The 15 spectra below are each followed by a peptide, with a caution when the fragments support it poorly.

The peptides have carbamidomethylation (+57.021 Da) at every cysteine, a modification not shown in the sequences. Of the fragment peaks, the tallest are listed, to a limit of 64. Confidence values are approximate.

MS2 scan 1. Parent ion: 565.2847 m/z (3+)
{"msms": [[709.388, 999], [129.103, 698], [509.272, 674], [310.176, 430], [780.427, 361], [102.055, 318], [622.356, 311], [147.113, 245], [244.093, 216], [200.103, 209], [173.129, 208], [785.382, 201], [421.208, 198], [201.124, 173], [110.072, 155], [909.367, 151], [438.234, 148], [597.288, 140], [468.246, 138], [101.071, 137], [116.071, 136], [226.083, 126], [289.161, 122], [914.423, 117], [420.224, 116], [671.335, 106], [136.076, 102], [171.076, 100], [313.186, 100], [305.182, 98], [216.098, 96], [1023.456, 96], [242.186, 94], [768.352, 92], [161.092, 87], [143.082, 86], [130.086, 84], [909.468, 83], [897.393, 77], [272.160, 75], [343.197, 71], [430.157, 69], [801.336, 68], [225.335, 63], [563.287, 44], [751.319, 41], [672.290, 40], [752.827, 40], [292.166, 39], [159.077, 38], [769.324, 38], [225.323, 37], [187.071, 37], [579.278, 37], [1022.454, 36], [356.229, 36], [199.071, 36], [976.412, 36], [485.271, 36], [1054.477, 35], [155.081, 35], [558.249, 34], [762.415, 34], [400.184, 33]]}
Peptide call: LKNEGENEASLAQYK [high, 99%]
Elemental formula: C72H116N20O27
Precursor error: +0.2 ppm
Intensity explained: 80%
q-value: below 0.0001
Source protein: Small ribosomal subunit protein mS35 (Mrps35, Q8BJZ4)
Location: 296-310
Species: Mus musculus
Annotation:
101.071 imm(Q)
102.055 imm(E)
129.103 y1-H2O
130.086 y1-NH3
136.076 imm(Y)
147.113 y1
159.077 internal AS
173.129 internal SL-CO
187.071 internal EG
200.103 internal AQ
201.124 internal SL
216.098 internal NE-CO
226.083 internal NE-H2O
242.186 b2
244.093 internal NE
272.160 internal ASL
292.166 y2-H2O
310.176 y2
313.186 internal LAQ
343.197 internal ASLA
356.229 b3
420.224 y3-H2O
421.208 y3-NH3
430.157 internal NEGE
438.234 y3
468.246 b4-NH3
485.271 b4
509.272 y4
622.356 y5
671.335 b6
709.388 y6
762.415 y7-H2O
768.352 b7-NH3
780.427 y7
785.382 b7
897.393 b8-NH3
909.468 y8
914.423 b8
1054.477 b10-H2O

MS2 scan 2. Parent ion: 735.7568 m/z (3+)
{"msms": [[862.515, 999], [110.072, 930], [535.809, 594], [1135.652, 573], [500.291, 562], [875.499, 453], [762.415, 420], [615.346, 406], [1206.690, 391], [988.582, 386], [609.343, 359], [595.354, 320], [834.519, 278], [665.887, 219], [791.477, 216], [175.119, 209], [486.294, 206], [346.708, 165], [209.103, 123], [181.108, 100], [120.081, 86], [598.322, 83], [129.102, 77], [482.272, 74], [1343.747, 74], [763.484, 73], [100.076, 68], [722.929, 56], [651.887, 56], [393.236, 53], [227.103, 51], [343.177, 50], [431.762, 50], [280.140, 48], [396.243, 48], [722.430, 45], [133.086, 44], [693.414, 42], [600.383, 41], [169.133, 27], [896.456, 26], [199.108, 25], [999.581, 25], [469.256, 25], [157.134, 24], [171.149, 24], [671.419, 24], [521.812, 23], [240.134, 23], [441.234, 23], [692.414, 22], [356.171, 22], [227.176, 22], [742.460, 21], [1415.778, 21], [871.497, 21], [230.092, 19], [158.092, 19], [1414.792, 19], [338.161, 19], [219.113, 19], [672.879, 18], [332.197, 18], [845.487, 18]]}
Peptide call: RVPELPVAHAFLLFPTIER [high, 99%]
Elemental formula: C105H165N27O25
Precursor error: +0.7 ppm
Intensity explained: 90%
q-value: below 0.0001
Source protein: Lipid droplet-associated hydrolase (Ldah, A0AAR0Q0P9)
Location: 152-170
Species: Mus musculus
Annotation:
110.072 imm(H)
120.081 imm(F)
158.092 y1-NH3
175.119 y1
181.108 internal AH-CO
199.108 internal PT
209.103 internal AH
219.113 internal AF
227.103 internal PE
227.176 internal LL
280.140 internal AHA
332.197 internal AFL
346.708 b6²⁺
356.171 internal HAF
396.243 b7²⁺
431.762 b8²⁺
441.234 internal PTIE
469.256 internal HAFL
482.272 b4
500.291 b9²⁺
535.809 b10²⁺
595.354 b5
598.322 y5-NH3
609.343 b11²⁺
615.346 y5
665.887 b12²⁺
692.414 b6
722.430 b13²⁺
722.929 b13²⁺ isotope
762.415 y6
763.484 a7
791.477 b7
834.519 a8
845.487 b8-NH3
862.515 b8
875.499 y7
988.582 y8
999.581 b9
1135.652 y9
1206.690 y10
1343.747 y11
1414.792 y12

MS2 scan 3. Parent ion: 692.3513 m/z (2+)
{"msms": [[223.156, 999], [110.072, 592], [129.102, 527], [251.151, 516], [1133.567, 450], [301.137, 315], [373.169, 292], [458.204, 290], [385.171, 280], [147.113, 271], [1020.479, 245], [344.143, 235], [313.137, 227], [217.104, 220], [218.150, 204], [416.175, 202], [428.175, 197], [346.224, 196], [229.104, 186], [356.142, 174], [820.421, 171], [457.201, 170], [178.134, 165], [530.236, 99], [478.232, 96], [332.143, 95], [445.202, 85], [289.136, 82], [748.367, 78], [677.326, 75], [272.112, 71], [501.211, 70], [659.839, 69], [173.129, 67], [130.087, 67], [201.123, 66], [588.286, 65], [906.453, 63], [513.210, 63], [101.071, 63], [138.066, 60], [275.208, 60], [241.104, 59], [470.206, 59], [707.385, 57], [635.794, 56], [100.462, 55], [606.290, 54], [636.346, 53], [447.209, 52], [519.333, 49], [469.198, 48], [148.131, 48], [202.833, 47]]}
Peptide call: HIINSAAAQMEAK [fairly high, 90%]
Elemental formula: C58H98N18O19S
Precursor error: -6.9 ppm
Intensity explained: 51%
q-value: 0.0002
Source protein: Maestro heat-like repeat-containing protein family member 1 (Mroh1, E0CZ22)
Location: 375-387
Species: Mus musculus
Annotation:
101.071 imm(Q)
110.072 imm(H)
129.102 y1-H2O
130.087 y1-NH3
147.113 y1
201.123 y2-NH3
218.150 y2
223.156 a2
251.151 b2
346.224 b3-H2O
478.232 y4
588.286 y5-H2O
606.290 y5
636.346 b6
677.326 y6
707.385 b7
748.367 y7
1020.479 y10
1133.567 y11

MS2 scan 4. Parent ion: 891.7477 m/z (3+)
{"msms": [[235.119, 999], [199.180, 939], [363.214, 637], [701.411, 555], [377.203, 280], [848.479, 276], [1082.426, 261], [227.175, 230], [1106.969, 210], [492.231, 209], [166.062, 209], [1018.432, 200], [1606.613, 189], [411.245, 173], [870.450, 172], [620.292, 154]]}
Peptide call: LLPHKPQLFQDNCGEM(+15.99)EQDTEK [fairly high, 90%]
Elemental formula: C113H177N31O40S2
Precursor error: +0.1 ppm
Intensity explained: 82%
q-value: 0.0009
Source protein: Endonuclease domain-containing 1 protein (Endod1, Q8C522)
Location: 257-278
Species: Mus musculus
Annotation:
199.180 a2
227.175 b2
235.119 internal PH
363.214 internal PHK
377.203 y3
492.231 y4
620.292 y5
701.411 internal PHKPQL
1018.432 y9-CH4SO
1082.426 y9
1106.969 y18²⁺

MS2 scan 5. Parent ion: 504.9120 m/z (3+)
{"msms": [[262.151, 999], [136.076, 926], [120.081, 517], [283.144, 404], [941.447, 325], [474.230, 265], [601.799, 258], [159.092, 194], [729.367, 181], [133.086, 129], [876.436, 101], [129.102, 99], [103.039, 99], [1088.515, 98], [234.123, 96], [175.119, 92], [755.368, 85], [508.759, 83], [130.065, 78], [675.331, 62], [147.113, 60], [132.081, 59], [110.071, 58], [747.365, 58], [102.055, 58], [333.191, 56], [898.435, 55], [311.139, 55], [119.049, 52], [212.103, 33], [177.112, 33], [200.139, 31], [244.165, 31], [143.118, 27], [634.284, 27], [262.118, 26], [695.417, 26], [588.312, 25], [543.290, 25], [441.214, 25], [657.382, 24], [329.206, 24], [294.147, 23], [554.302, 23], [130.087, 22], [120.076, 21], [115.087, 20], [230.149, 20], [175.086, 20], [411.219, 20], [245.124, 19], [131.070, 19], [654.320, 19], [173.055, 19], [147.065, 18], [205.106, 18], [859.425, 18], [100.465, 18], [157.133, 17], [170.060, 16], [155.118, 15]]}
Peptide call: YFWTGLRDPDSR [high, 99%]
Elemental formula: C69H97N19O20
Precursor error: -1.0 ppm
Intensity explained: 62%
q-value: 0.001
Source protein: Lymphocyte antigen 75 (Ly75, Q60767)
Location: 555-566
Species: Mus musculus
Annotation:
120.081 imm(F)
136.076 imm(Y)
159.092 imm(W)
175.119 y1
245.124 y2-NH3
262.151 y2
283.144 a2
311.139 b2
474.230 y4
508.759 y9²⁺
601.799 y10²⁺
675.331 y11²⁺
898.435 y8-NH3

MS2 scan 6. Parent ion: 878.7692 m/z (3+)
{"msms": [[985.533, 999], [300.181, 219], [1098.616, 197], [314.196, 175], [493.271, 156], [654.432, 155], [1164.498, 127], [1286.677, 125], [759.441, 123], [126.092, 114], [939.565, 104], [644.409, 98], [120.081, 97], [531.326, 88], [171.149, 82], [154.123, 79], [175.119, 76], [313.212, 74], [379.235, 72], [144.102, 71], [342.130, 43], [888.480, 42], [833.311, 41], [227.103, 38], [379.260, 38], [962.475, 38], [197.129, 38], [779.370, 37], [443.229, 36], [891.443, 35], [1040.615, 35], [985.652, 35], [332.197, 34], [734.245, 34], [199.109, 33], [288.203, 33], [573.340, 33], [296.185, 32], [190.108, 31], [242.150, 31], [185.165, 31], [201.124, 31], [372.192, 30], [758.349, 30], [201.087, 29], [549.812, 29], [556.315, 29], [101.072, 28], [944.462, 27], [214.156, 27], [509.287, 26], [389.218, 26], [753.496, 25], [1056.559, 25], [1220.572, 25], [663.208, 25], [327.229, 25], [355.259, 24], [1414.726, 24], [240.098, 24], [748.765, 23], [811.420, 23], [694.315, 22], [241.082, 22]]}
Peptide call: QLFALSCAAEEQGMLPEDLSGVIR [high, 99%]
Elemental formula: C113H184N30O38S2
Precursor error: +1.1 ppm
Intensity explained: 62%
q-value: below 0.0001
Source protein: Guanine nucleotide-binding protein G(i) subunit alpha-2 (Gnai2, P08752)
Location: 106-129
Species: Mus musculus
Annotation:
101.072 a1
120.081 imm(F)
175.119 y1
199.109 internal PE-CO
201.087 internal AE
201.124 internal LS
214.156 a2
227.103 internal PE
242.150 b2
288.203 y2
314.196 y6-NH3²⁺
332.197 internal LFA
342.130 internal PED
372.192 b3-NH3
389.218 b3
443.229 b4-NH3
493.271 y9²⁺
531.326 y5
549.812 y10²⁺
556.315 b5-NH3
573.340 b5
644.409 y6
759.441 y7
888.480 y8
891.443 b8
944.462 b9-H2O
962.475 b9
985.533 y9
1098.616 y10
1220.572 b11
1286.677 y12
1414.726 y13

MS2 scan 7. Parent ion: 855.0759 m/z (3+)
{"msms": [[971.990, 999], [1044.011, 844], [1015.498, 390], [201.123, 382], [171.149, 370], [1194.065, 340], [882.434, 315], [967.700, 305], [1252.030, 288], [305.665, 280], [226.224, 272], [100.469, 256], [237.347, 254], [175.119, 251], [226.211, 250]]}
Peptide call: ISEM(+15.99)GSYQELLDRDGAFAEFLR [low, 60%] or another sequence or form [low, 40%]
Annotation:
175.119 y1
201.123 b2
971.990 y16²⁺
1015.498 y17²⁺
1044.011 y18²⁺

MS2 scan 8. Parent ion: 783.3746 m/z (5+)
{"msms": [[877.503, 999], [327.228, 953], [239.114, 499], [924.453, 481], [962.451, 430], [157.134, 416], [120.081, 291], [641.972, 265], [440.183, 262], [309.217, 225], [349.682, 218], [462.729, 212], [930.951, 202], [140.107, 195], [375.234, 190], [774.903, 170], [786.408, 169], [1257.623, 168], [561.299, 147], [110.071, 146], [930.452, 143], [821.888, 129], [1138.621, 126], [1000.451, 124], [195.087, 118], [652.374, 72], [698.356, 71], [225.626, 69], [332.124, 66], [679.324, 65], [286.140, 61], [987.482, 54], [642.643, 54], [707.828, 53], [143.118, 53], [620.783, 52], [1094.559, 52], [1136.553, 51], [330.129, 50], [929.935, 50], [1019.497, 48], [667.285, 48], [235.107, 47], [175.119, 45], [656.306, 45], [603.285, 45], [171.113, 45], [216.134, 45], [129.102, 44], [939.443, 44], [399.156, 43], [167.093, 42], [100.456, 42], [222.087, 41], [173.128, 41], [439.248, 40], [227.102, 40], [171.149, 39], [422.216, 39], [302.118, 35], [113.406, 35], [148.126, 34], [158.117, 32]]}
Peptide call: THSDSKPYGPTSVGLDFSLPGM(+15.99)EHVYGIPEHADSLR [fairly high, 90%]
Elemental formula: C172H258N46O57S
Precursor error: -1.5 ppm
Intensity explained: 45%
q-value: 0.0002
Source protein: Neutral alpha-glucosidase AB (Ganab, Q8BHN3)
Location: 232-267
Species: Mus musculus
Annotation:
110.071 imm(H)
120.081 imm(F)
175.119 y1
239.114 b2
286.140 internal PTS
302.118 internal PGM(+15.99)
349.682 y6²⁺
375.234 y3
462.729 y8²⁺
561.299 y5
620.783 b12-H2O²⁺
641.972 y17³⁺
656.306 b6
667.285 internal PGM(+15.99)EHV
679.324 b13²⁺
698.356 y6
707.828 b14²⁺
821.888 b16²⁺
924.453 y8
929.935 b18-H2O²⁺
930.452 y17-CH4SO²⁺
930.951 y17-CH4SO²⁺ isotope
962.451 y17²⁺
1094.559 y10
1257.623 y11

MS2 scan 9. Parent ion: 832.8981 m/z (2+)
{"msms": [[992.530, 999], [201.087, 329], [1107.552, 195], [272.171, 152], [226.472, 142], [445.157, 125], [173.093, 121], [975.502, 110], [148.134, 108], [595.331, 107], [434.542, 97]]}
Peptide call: AEEDIDPNSVHSVPR [fairly high, 90%]
Elemental formula: C69H109N21O27
Precursor error: +0.9 ppm
Intensity explained: 86%
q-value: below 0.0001
Source protein: Fibulin-2 (Fbln2, P37889)
Location: 407-421
Species: Mus musculus
Annotation:
173.093 a2
201.087 b2
272.171 y2
445.157 b4
595.331 y5
975.502 y9-NH3
992.530 y9
1107.552 y10

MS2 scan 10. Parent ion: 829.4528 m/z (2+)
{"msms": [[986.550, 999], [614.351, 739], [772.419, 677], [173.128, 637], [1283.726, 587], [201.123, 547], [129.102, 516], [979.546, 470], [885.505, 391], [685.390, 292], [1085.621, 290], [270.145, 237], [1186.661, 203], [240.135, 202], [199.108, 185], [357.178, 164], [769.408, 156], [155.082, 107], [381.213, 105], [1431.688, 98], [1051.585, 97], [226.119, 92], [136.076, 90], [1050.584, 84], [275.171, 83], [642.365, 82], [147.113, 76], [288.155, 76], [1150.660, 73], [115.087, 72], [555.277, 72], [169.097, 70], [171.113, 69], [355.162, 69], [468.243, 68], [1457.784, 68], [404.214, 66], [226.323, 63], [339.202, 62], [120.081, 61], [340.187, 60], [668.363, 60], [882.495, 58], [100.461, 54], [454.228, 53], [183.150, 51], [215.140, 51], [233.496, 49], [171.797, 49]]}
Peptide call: SLSSPTVTLSAPLEGAK [high, 99%]
Elemental formula: C72H124N18O26
Precursor error: -1.4 ppm
Intensity explained: 77%
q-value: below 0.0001
Source protein: E3 ubiquitin-protein ligase NEDD4-like (Nedd4l, Q8CFI0)
Location: 475-491
Species: Mus musculus
Annotation:
129.102 y1-H2O
147.113 y1
169.097 internal AP
171.113 internal PT-CO
173.128 a2
199.108 internal PT
201.123 b2
215.140 internal TL
270.145 b3-H2O
275.171 y3
288.155 b3
340.187 internal PLE
357.178 b4-H2O
404.214 y4
454.228 b5-H2O
468.243 internal PLEGA
555.277 b6-H2O
614.351 y6
642.365 y13²⁺
668.363 y7-NH3
685.390 y7
772.419 y8
885.505 y9
986.550 y10
1085.621 y11
1186.661 y12
1283.726 y13
1457.784 y15

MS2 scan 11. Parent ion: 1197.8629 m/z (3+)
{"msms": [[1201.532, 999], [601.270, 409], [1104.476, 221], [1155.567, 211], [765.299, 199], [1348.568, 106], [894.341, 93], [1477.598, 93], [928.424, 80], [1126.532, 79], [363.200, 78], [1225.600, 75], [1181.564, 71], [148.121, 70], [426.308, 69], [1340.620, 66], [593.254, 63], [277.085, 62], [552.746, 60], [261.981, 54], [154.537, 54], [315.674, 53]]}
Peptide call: LGLGIDEDDPTVDDTSAAVTEEM(+15.99)PPLEGDDDTSR [fairly high, 90%]
Elemental formula: C146H231N37O66S
Precursor error: +2.5 ppm
Intensity explained: 82%
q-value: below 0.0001
Source protein: Heat shock protein HSP 90-alpha (Hsp90aa1, P07901)
Location: 695-728
Species: Mus musculus
Annotation:
277.085 internal EM(+15.99)
363.200 y3
552.746 y10²⁺
593.254 y5
601.270 y11²⁺
765.299 y7
894.341 y8
928.424 b9
1104.476 y10
1126.532 b11
1201.532 y11
1225.600 b12
1340.620 b13
1348.568 y12
1477.598 y13

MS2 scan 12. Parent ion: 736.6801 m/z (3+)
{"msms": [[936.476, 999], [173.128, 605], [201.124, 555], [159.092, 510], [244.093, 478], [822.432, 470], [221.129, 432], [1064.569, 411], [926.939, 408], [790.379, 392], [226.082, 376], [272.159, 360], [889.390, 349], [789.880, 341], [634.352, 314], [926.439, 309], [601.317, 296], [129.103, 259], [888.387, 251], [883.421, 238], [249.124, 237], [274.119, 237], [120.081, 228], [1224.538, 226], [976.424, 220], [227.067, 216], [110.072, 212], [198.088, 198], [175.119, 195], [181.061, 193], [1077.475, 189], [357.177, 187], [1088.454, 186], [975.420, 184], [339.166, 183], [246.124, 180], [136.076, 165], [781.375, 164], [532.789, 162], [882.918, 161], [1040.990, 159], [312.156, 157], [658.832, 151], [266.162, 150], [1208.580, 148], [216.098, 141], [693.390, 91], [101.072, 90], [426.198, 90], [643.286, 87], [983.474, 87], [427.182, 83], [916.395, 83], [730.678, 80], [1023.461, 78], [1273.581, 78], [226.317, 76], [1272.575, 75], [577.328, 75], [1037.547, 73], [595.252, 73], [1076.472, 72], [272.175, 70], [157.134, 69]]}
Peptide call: QDISWFDDHKNSTGSLTTR [high, 99%]
Elemental formula: C94H142N28O34
Precursor error: -2.6 ppm
Intensity explained: 66%
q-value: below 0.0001
Source protein: ATP-dependent translocase ABCB1 (Abcb1b, P06795)
Location: 797-815
Species: Mus musculus
Annotation:
101.072 a1
110.072 imm(H)
120.081 imm(F)
159.092 imm(W)
173.128 internal IS-CO
175.119 y1
201.124 internal IS
216.098 a2
226.082 b2-H2O
227.067 b2-NH3
244.093 b2
246.124 internal SW-CO
266.162 internal HK
274.119 internal SW
339.166 b3-H2O
357.177 b3
426.198 b4-H2O
427.182 b4-NH3
532.789 y10²⁺
577.328 y5
601.317 y11²⁺
634.352 y6
658.832 y12²⁺
730.678 p-H2O³⁺
789.880 y14²⁺
790.379 y14²⁺ isotope
822.432 y8
882.918 y15²⁺
883.421 y15²⁺ isotope
926.439 y16²⁺
926.939 y16²⁺ isotope
936.476 y9
1064.569 y10
1272.575 b10
1273.581 b10 isotope

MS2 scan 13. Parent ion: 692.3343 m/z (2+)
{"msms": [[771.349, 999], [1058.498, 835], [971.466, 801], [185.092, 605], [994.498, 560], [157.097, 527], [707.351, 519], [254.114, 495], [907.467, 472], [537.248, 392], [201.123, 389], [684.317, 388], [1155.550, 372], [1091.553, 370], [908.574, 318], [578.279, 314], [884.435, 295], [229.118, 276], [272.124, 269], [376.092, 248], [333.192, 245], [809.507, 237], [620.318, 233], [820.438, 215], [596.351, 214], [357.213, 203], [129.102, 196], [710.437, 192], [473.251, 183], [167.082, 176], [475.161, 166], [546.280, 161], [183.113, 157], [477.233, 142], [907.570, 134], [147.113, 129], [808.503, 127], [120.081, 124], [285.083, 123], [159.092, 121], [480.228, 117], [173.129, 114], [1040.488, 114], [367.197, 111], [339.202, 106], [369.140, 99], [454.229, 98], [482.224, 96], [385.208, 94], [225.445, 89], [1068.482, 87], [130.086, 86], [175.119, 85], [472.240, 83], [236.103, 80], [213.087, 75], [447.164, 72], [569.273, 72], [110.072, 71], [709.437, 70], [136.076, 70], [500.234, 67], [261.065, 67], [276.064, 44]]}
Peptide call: IDPSSLSFGM(+15.99)WK [high, 99%]
Elemental formula: C63H94N14O19S
Precursor error: +0.0 ppm
Intensity explained: 77%
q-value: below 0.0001
Source protein: Scavenger receptor class B member 1 (Scarb1, Q61009)
Location: 46-57
Species: Mus musculus
Annotation:
120.081 imm(F)
129.102 y1-H2O
130.086 y1-NH3
147.113 y1
157.097 internal PS-CO
159.092 imm(W)
167.082 internal PS-H2O
185.092 internal PS
201.123 a2
213.087 internal DP
229.118 b2
254.114 internal PSS-H2O
272.124 internal PSS
333.192 y2
385.208 internal PSSL
472.240 a5
473.251 y4-CH4SO
477.233 y8-H2O²⁺
480.228 y3
482.224 b5-H2O
500.234 b5
537.248 y4
546.280 y10-CH4SO²⁺
569.273 y10-H2O²⁺
578.279 y10²⁺
620.318 y5-CH4SO
684.317 y5
707.351 y6-CH4SO
771.349 y6
820.438 y7-CH4SO
884.435 y7
907.467 y8-CH4SO
971.466 y8
994.498 y9-CH4SO
1040.488 y9-H2O
1058.498 y9
1091.553 y10-CH4SO
1155.550 y10

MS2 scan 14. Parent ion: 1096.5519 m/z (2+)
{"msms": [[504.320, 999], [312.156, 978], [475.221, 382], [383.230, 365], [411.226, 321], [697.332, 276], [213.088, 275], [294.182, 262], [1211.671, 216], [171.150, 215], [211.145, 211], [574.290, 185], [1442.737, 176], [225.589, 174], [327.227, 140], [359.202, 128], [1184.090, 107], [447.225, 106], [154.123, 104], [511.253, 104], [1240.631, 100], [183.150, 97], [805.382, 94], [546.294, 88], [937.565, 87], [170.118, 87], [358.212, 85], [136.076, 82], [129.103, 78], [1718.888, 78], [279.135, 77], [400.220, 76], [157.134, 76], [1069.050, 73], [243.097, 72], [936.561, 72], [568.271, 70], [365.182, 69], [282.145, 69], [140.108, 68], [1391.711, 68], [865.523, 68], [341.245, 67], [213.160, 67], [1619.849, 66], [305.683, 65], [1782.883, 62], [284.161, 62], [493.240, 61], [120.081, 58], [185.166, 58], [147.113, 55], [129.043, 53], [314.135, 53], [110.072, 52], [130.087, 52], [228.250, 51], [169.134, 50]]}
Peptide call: VPDVYIDSM(+15.99)GYAFTLPLFK [fairly high, 90%]
Elemental formula: C105H154N20O29S
Precursor error: -0.9 ppm
Intensity explained: 51%
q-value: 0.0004
Source protein: GDP-Man:Man(3)GlcNAc(2)-PP-Dol alpha-1,2-mannosyltransferase (Alg11, Q3TZM9)
Location: 168-186
Species: Mus musculus
Annotation:
120.081 imm(F)
129.103 y1-H2O
130.087 y1-NH3
136.076 imm(Y)
147.113 y1
169.134 a2
284.161 a3
294.182 y2
312.156 b3
358.212 internal PLF
383.230 a4
411.226 b4
475.221 internal PDVY
504.320 y4
546.294 a5
574.290 b5
865.523 y7
936.561 y8

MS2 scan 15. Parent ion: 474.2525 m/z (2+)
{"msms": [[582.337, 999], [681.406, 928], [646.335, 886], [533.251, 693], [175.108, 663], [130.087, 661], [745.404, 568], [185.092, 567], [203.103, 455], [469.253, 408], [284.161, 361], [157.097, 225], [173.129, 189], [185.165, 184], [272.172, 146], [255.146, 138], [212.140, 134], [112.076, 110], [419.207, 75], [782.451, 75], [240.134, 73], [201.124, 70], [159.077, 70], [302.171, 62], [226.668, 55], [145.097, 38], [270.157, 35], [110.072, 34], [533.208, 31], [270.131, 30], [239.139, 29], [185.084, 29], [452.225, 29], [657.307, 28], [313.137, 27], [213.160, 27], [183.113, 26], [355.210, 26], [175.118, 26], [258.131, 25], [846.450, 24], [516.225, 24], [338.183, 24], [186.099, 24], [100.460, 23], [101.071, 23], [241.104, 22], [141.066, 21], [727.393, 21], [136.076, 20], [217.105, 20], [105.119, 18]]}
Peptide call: TTVINM(+15.99)PR [high, 99%]
Elemental formula: C39H70N12O13S
Precursor error: -0.2 ppm
Intensity explained: 80%
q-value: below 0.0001
Annotation:
173.129 internal TV-CO
175.108 a2
175.118 y1
183.113 internal TV-H2O
185.092 b2-H2O
185.165 internal VI-CO
201.124 internal TV
203.103 b2
213.160 internal VI
255.146 y2-NH3
272.172 y2
284.161 b3-H2O
302.171 b3
355.210 y3-CH4SO
419.207 y3
469.253 y4-CH4SO
516.225 y4-NH3
533.251 y4
582.337 y5-CH4SO
646.335 y5
681.406 y6-CH4SO
745.404 y6
782.451 y7-CH4SO
846.450 y7

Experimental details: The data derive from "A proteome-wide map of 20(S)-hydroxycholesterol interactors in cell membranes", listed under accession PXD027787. Organism of origin: Mus musculus. Sample details: strain: NIH3T3; material: cell lysate; extract: biotinylated 20(S)-hydroxycholesterol probe pulldown. Proteins were proteolysed with trypsin. Fragmentation used: HCD.